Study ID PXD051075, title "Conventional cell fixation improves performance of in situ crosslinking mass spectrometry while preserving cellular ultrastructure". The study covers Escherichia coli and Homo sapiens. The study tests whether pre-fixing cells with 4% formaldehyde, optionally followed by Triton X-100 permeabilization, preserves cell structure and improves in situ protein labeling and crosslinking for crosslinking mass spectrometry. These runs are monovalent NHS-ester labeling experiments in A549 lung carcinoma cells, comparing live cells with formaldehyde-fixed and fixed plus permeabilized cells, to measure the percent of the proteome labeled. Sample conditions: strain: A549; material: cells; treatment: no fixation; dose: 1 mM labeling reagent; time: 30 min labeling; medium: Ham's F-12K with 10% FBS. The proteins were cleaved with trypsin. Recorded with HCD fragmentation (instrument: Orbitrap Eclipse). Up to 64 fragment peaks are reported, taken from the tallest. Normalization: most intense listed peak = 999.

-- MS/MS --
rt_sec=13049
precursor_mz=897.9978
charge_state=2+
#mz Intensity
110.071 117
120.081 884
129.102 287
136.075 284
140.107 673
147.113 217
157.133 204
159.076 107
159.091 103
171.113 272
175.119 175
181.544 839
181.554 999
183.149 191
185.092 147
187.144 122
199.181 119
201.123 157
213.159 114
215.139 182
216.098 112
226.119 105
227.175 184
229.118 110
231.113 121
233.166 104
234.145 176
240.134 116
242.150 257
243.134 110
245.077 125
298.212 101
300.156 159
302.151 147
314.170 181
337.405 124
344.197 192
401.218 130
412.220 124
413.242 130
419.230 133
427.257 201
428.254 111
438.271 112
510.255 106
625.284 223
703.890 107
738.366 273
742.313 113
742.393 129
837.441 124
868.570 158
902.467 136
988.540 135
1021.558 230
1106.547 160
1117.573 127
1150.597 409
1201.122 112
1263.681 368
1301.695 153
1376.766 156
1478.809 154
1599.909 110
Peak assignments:
  147.113 y1
  234.145 y2
  510.255 y4
  625.284 y5
  738.366 y6
  837.441 y7
  1021.558 y8
  1150.597 y9
  1263.681 y10
  1376.766 y11
  171.113 b2
  419.230 b4
  129.102 y1-H2O
  401.218 b4-H2O
  413.242 int. EK[Propionyl]V
  427.257 int. LEK[Propionyl]
  120.081 immonium F
Ranking:
#1 VAFTLLEK[Propionyl]VLDEFSK (good)
Molecular formula: C85H135N17O25 | Error: -0.3 ppm | Cleavages seen: 11 of 14 | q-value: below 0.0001 | Protein: Synaptobrevin homolog YKT6 (YKT6, O15498) | Location: 89-103 | Organism: Homo sapiens | Neutral mass: 1793.981 Da | Stretches of unproven order: V1-A2, F3-T4, E12-F13